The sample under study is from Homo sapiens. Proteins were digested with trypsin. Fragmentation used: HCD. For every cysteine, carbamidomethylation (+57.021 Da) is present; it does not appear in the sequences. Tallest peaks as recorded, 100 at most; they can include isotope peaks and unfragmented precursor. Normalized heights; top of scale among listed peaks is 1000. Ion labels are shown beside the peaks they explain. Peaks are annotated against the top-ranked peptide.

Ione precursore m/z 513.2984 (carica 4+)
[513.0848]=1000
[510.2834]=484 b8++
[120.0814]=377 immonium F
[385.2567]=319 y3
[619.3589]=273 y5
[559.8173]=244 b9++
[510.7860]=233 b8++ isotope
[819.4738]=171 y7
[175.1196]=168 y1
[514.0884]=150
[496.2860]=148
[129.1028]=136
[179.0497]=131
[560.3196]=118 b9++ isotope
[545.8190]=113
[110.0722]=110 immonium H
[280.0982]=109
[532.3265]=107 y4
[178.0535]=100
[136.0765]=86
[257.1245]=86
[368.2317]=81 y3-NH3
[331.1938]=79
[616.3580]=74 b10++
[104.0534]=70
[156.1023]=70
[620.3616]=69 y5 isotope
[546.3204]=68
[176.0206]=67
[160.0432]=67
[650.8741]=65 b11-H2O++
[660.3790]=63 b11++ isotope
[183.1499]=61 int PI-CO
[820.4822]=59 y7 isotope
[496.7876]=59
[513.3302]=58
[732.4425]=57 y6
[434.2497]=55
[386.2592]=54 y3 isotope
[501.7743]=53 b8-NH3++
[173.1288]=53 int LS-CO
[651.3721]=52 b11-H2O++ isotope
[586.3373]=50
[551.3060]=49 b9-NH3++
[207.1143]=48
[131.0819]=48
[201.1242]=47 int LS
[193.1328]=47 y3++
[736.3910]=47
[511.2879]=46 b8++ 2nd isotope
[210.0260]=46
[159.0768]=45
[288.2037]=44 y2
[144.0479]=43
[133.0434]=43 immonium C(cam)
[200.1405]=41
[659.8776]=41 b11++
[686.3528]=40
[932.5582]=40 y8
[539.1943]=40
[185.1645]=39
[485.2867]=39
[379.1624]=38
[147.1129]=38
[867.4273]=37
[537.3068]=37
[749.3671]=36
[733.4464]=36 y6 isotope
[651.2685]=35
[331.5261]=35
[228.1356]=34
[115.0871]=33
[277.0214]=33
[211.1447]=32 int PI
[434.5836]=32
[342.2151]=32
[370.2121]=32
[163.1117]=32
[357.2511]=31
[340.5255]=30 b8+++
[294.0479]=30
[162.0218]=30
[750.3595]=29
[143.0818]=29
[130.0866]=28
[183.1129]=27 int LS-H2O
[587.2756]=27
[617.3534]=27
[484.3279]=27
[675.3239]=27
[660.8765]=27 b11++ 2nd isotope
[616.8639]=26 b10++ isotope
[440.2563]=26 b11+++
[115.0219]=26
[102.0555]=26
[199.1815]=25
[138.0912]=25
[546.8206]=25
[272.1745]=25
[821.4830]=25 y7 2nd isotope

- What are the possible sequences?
  RIIKPCNHVLSLSFPIR 99%

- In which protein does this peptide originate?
  Glutamate dehydrogenase 2, mitochondrial (GLUD2, P49448), residues 107 to 123 (other genes whose proteins hold it: 1).

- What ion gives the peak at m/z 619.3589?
  What appears at m/z 619.3589 is y5, namely the last 5 residues (SFPIR), charge 1+.

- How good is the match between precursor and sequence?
  Theoretical m/z 513.2990; mass error -1.2 ppm.